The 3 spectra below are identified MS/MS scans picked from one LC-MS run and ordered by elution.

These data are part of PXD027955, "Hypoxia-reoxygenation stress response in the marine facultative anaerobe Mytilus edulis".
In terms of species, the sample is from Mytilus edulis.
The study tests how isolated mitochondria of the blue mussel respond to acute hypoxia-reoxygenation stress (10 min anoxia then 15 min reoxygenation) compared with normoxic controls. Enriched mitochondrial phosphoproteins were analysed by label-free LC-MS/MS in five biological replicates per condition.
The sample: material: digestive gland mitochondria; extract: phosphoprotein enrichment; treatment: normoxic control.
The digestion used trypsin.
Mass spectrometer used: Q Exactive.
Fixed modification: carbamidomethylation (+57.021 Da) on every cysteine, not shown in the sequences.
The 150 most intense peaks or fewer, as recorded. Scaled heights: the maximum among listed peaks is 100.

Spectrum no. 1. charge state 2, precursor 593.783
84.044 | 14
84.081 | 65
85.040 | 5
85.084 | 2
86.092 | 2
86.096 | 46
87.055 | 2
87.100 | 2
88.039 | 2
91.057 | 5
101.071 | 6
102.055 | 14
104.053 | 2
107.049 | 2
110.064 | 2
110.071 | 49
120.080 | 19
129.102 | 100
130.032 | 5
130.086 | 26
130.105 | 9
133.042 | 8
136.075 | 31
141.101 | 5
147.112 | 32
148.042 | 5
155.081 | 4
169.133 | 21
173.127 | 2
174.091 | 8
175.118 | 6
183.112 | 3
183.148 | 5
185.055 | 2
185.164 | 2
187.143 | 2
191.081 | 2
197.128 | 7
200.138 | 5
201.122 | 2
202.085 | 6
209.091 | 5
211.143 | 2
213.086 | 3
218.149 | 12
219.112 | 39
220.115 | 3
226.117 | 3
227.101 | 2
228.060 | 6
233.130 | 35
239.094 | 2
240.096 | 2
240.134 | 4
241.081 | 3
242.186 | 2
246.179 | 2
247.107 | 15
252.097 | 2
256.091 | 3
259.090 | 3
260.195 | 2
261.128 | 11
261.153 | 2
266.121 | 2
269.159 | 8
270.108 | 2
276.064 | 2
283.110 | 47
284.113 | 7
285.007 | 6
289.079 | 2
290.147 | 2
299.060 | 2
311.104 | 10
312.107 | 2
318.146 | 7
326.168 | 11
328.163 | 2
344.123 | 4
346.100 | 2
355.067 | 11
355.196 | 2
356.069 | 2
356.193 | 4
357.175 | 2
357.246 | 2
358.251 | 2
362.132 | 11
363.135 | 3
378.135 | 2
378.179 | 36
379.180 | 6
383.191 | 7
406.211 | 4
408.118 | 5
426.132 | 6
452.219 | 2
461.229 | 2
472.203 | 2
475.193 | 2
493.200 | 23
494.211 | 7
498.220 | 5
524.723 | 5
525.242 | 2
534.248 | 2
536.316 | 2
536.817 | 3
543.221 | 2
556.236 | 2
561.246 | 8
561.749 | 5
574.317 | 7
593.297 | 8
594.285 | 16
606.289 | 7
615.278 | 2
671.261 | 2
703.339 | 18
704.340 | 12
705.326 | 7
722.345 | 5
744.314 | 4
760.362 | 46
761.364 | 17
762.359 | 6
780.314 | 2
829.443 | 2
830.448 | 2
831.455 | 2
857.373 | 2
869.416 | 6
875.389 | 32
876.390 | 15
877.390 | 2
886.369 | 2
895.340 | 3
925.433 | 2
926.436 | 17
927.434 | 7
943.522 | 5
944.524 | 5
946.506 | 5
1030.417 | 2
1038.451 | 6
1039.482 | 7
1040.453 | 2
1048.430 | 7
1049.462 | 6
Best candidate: M[+15.9949]LGFQTSCVK
Conf.: confident
Also possible: nothing close
Mods: oxidation on M1; Intensity explained: 34%; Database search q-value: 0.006; Order not fixed by the main ion series: M1-L2, Q5-S7
Peak annotations:
| m/z | ion |
|---|---|
| 84.044 | imm Q-NH3 |
| 84.081 | imm K-NH3 |
| 85.084 | imm K-NH3 isotope |
| 86.096 | imm L/I |
| 87.100 | imm L/I isotope |
| 101.071 | imm Q |
| 104.053 | imm M |
| 120.080 | imm F |
| 129.102 | y1-H2O |
| 130.086 | y1-NH3 |
| 130.105 | y1-H2O isotope |
| 133.042 | imm C(cam) |
| 147.112 | y1 |
| 197.128 | b2-CH4SO |
| 233.130 | a2 |
| 246.179 | y2 |
| 261.128 | b2 |
| 290.147 | a3 |
| 318.146 | b3 |
| 406.211 | y3 |
| 705.326 | y6-NH3 |
| 722.345 | y6 |
| 869.416 | y7 |
| 926.436 | y8 |
| 927.434 | y8 isotope |
| 1040.453 | b9 |
Probably co-isolated: M[+15.9949]YDGPLDCAK (2+, m/z 593.25): y2 218.149, b2 311.104, y3 378.179, b3 426.132, y5 606.289, y6 703.339, y7 760.362, y8 875.389, y9 1038.451

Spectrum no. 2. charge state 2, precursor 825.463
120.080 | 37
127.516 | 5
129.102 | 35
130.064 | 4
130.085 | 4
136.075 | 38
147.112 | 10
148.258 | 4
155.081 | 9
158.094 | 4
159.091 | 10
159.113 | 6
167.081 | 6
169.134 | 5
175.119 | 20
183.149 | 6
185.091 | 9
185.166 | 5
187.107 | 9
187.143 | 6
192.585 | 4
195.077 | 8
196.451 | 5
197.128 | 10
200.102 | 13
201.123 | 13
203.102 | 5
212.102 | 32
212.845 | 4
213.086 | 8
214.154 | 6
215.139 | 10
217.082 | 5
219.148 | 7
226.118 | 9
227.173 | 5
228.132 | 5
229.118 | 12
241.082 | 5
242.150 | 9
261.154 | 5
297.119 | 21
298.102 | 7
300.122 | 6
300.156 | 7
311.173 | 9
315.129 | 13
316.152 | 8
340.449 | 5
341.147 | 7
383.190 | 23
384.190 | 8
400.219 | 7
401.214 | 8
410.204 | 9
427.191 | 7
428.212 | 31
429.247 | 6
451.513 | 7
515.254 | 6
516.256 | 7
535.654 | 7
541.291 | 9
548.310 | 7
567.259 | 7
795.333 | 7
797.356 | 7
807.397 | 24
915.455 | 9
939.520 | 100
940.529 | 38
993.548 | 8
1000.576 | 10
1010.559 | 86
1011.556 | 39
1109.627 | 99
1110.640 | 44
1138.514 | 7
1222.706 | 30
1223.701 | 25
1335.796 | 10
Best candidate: QADLIVAPLTINPER
Conf.: confident
Also possible: nothing close
Mods: none; Intensity explained: 61%; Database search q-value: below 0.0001; Order not fixed by the main ion series: Q1-A2, P8-I11, P13-E14
Peak annotations:
| m/z | ion |
|---|---|
| 158.094 | y1-NH3 |
| 175.119 | y1 |
| 187.143 | internal LT-CO |
| 197.128 | internal LT-H2O |
| 200.102 | b2 |
| 201.123 | internal DL-CO |
| 212.102 | internal NP |
| 215.139 | internal LT |
| 227.173 | internal LI |
| 228.132 | internal IN |
| 229.118 | internal DL |
| 297.119 | b3-H2O |
| 298.102 | b3-NH3 |
| 300.156 | internal ADL |
| 315.129 | b3 |
| 341.147 | internal NPE |
| 400.219 | a4 |
| 401.214 | y3 |
| 410.204 | b4-H2O |
| 428.212 | b4 |
| 515.254 | y4 |
| 541.291 | b5 |
| 939.520 | y8 |
| 940.529 | y8 isotope |
| 1010.559 | y9 |
| 1011.556 | y9 isotope |
| 1109.627 | y10 |
| 1110.640 | y10 isotope |
| 1222.706 | y11 |
| 1223.701 | y11 isotope |
| 1335.796 | y12 |

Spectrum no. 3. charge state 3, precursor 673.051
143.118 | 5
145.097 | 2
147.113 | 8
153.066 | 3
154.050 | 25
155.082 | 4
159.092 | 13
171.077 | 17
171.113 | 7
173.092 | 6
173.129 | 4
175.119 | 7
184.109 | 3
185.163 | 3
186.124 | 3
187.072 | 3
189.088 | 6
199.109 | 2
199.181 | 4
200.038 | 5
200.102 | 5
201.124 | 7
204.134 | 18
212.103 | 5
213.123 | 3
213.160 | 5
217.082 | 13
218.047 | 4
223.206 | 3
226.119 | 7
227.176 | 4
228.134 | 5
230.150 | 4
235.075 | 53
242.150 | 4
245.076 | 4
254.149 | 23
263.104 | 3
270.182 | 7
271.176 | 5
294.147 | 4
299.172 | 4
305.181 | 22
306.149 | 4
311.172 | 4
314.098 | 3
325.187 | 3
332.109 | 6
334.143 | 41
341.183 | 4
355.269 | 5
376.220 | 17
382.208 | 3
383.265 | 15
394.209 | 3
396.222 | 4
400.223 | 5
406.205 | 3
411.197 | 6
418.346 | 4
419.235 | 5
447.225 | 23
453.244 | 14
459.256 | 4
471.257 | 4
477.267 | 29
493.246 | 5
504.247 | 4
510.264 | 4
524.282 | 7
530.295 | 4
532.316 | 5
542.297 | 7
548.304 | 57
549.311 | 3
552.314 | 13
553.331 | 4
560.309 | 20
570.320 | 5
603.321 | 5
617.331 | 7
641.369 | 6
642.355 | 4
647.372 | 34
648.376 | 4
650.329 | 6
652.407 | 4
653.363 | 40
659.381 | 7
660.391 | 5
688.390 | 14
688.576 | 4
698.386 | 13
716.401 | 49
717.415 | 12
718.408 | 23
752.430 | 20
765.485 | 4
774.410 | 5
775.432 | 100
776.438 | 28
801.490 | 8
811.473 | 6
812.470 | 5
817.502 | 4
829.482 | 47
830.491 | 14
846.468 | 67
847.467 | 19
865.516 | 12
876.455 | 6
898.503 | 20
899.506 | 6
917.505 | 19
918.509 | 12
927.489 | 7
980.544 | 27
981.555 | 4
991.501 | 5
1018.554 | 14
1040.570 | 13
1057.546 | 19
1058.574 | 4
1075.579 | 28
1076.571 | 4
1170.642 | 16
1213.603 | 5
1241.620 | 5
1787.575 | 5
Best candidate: SM[+15.9949]VLLVGILGTAAGAVATATGK
Conf.: confident
Also possible: nothing close
Mods: oxidation on M2; Intensity explained: 64%; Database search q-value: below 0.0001; Order not fixed by the main ion series: S1-M2
Peak annotations:
| m/z | ion |
|---|---|
| 143.118 | internal GI-CO |
| 145.097 | internal TA-CO |
| 147.113 | y1 |
| 155.082 | internal TA-H2O |
| 171.077 | b2-CH4SO |
| 171.113 | internal GI |
| 173.092 | internal TA |
| 185.163 | internal VL-CO |
| 186.124 | y2-H2O |
| 199.181 | internal LL-CO |
| 200.102 | internal AAG |
| 204.134 | y2 |
| 213.160 | internal VL |
| 227.176 | internal LL |
| 228.134 | internal GAV |
| 235.075 | b2 |
| 242.150 | internal AVA |
| 270.182 | internal LVG |
| 299.172 | internal AGAV |
| 305.181 | y3 |
| 306.149 | a3 |
| 334.143 | b3 |
| 376.220 | y4 |
| 383.265 | internal LLVG |
| 419.235 | a4 |
| 447.225 | b4 |
| 459.256 | y11^2 |
| 477.267 | y5 |
| 530.295 | y6-H2O |
| 532.316 | a5 |
| 542.297 | b5-H2O |
| 548.304 | y6 |
| 549.311 | y6 isotope |
| 560.309 | b5 |
| 641.369 | b6-H2O |
| 647.372 | y7 |
| 648.376 | y7 isotope |
| 652.407 | b7-CH4SO |
| 659.381 | b6 |
| 698.386 | b7-H2O |
| 716.401 | b7 |
| 718.408 | y8 |
| 765.485 | b8-CH4SO |
| 775.432 | y9 |
| 776.438 | y9 isotope |
| 801.490 | a8 |
| 811.473 | b8-H2O |
| 812.470 | b8-H2O isotope |
| 829.482 | b8 |
| 830.491 | b8 isotope |
| 846.468 | y10 |
| 847.467 | y10 isotope |
| 917.505 | y11 |
| 918.509 | y11 isotope |
| 1018.554 | y12 |
| 1075.579 | y13 |
| 1170.642 | y14-H2O |